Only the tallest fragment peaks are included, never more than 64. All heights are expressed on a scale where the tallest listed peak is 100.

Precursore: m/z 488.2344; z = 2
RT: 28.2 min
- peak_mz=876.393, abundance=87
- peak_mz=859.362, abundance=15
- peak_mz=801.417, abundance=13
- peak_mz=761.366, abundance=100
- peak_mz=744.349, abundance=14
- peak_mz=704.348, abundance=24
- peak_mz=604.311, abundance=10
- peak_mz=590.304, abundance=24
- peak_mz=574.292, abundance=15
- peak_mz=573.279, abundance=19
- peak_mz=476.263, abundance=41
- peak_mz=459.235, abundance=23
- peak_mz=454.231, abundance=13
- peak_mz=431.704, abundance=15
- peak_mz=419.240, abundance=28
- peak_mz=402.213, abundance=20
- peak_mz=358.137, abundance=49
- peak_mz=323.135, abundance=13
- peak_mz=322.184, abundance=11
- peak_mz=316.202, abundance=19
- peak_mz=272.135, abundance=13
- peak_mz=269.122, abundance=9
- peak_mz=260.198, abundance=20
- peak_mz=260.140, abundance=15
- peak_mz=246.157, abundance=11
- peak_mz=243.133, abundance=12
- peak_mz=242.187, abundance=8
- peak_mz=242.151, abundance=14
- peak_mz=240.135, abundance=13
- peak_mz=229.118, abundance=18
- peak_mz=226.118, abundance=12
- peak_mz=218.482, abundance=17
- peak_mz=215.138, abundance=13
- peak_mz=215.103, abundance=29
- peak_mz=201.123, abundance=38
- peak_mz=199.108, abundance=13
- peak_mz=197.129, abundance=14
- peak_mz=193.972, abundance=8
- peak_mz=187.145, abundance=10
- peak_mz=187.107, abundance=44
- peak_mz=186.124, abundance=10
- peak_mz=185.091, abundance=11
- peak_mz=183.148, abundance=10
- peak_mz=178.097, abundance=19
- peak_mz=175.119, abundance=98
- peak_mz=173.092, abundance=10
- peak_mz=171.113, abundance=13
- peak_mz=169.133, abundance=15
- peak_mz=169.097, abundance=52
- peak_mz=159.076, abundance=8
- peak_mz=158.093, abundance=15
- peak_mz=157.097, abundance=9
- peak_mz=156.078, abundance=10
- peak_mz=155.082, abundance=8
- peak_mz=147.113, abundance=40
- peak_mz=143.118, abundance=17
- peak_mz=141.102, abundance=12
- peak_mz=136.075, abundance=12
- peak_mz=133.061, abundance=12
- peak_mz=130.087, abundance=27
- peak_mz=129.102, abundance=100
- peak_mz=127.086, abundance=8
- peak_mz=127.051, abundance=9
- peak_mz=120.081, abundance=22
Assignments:
Imm-F: 120.081
internal-GP-CO: 127.086
internal-GP: 155.082
y1-NH3+: 158.093
y1+: 175.119
a2+: 187.107
b2+: 215.103
y2+: 322.184
y3-NH3+: 402.213
y3+: 419.240
y4-NH3+: 459.235
y4+: 476.263
y5-NH3+: 573.279
y5+: 590.304
y6+: 704.348
y7-NH3+: 744.349
y7+: 761.366
y8-NH3+: 859.362
y8+: 876.393
Candidate: VDGNNGPFR (near certain)
Calculated mass: 974.4570 Da | Mass error: -2.8 ppm | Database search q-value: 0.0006 | Residues whose order the peaks leave open: none

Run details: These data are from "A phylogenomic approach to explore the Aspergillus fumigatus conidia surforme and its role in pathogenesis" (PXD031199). Recorded for this sample: material: conidial surface peptides (trypsin shaving); medium: potato dextrose agar. Enzyme: trypsin. The data come from Q Exactive HF.